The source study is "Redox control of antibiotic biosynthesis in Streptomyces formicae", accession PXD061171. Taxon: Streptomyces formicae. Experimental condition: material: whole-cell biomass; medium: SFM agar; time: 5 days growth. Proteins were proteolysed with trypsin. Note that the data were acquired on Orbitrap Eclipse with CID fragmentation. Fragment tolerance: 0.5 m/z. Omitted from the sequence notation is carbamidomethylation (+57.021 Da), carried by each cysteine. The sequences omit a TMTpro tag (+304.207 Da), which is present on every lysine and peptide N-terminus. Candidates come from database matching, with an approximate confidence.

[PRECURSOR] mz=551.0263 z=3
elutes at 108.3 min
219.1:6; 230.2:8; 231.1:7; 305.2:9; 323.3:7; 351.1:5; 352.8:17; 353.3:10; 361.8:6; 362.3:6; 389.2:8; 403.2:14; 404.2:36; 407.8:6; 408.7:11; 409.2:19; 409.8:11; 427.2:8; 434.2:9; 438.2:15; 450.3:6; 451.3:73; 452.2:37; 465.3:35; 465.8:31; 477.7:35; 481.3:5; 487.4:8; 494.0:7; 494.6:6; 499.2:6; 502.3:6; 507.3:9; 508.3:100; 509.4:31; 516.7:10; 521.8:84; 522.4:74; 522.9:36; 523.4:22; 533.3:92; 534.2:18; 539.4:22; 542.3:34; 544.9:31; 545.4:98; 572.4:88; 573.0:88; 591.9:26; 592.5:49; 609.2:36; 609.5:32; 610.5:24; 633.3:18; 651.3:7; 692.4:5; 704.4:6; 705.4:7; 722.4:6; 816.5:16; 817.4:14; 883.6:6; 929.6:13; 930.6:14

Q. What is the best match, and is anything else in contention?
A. IGLLDLLTGK 99%

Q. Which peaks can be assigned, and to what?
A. 508.3 (y2), 572.4 (b8++), 521.8 (b7++), 451.3 (y1), 609.2 (y3), 465.3 (b6++), 544.9 (precursor-H2O+++), 509.4 (y2 isotope), 591.9 (b9-H2O++), 816.5 (b5), 929.6 (b6), 408.7 (b5++), 305.2 (y3++), 434.2 (y1-NH3), 705.4 (y4-NH3), 361.8 (y4++), 704.4 (y4-H2O), 722.4 (y4)